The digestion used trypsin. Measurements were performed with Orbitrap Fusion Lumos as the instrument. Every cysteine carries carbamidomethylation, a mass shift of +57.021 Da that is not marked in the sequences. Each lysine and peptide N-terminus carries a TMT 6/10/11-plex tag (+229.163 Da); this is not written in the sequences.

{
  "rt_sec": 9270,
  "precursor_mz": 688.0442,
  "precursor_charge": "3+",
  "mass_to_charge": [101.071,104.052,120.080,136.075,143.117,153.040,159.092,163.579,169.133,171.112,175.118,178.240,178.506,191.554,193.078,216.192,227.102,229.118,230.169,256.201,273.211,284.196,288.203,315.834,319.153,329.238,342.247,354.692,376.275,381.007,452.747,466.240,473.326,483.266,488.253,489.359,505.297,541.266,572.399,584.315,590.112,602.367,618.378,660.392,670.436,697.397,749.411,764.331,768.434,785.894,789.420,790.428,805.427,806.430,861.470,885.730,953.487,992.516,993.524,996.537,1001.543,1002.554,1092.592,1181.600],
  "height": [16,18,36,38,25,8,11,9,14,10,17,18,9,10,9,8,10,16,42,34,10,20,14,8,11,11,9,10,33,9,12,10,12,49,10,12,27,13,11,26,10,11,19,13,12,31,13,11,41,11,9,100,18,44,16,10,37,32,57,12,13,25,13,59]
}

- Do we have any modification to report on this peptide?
  Negative.

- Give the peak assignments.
  175.118 y1
483.266 y4
584.315 y5
697.397 y6
768.434 y7
996.537 y9
505.297 b2
618.378 b3
790.428 b5
953.487 b6
1181.600 b8
466.240 y4-NH3
1092.592 y10-NH3
101.071 imm. Q
120.080 imm. F
136.075 imm. Y
230.169 cleaved tag

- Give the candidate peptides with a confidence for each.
  1. FQIGDYLDIAITPPNR: 99%

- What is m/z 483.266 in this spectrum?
  The peak at m/z 483.266 is y4: the last 4 residues (PPNR), charge 1+.